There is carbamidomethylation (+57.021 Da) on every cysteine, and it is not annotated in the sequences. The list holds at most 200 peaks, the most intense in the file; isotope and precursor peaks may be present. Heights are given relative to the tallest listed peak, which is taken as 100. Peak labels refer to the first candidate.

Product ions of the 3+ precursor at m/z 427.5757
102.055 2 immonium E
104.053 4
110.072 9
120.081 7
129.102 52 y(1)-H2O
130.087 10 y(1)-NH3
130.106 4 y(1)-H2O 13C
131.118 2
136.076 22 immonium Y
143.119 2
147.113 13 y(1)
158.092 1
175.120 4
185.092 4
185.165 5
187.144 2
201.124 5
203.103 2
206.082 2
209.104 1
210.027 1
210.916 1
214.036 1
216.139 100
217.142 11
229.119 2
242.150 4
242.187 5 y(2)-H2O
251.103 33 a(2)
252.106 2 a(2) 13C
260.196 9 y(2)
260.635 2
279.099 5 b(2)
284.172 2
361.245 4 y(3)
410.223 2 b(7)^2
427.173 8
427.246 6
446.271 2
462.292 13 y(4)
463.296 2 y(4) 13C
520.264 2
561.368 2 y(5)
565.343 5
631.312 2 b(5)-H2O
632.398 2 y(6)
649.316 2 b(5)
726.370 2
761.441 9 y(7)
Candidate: DYLKEAVTTLK, 99%
Monoisotopic mass: 1279.7024 Da
Intensity explained: 49%
Bond coverage: 8 of 10
Measured neutral mass: 1279.705 Da

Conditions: Digest: trypsin. MS/MS acquired on Q Exactive.